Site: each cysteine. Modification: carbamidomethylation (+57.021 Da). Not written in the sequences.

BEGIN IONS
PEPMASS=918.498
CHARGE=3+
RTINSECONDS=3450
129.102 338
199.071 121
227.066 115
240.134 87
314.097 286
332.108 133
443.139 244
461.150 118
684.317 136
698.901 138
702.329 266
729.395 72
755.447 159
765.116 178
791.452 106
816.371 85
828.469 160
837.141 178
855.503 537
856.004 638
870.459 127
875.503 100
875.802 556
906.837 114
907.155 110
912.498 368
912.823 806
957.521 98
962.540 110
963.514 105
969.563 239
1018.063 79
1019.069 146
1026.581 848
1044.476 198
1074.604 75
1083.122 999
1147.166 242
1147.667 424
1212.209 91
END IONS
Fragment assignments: {"y7": 729.395, "y8 +V": 828.469, "y9 +E": 957.521, "y13²⁺": 698.901, "y14²⁺ +I": 755.447, "y16²⁺ +SI": 855.503, "y18²⁺ +LD": 969.563, "y19²⁺ +N": 1026.581, "y20²⁺ +L": 1083.122, "y21²⁺ +K": 1147.166, "y23³⁺ +SE": 837.141, "b3 +(ac)-SDS": 332.108, "b4 +E": 461.150, "b6 +KL": 702.329, "b7 +N": 816.371, "b9 +LD": 1044.476, "b17²⁺": 963.514, "y1-H2O": 129.102, "y19-NH3²⁺": 1018.063, "y20-NH3²⁺": 1074.604, "b2-H2O": 227.066, "b3-H2O": 314.097, "b4-H2O": 443.139, "b6-H2O": 684.317, "parent-H2O³⁺": 912.498, "parent-NH3³⁺": 912.823, "y16²⁺ iso1": 856.004, "y21²⁺ iso1": 1147.667}
Sequence: (ac)-SDSEKLNLDSIIGRLLEVQGSRPGK
Reliability: strong
Modified residues: acetylation on the N-terminus
Elemental formula: C117H201N35O41
Calculated monoisotopic mass: 2752.4719 Da
Intensity explained: 81%
Species: Homo sapiens
Precursor neutral mass: 2752.472 Da
Residues whose order the peaks leave open: S1-D2, L8-D9, S10-I11, G13-L16, Q19-K25

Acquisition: Origin (species): Homo sapiens. The digest was prepared with trypsin. Acquired with HCD fragmentation.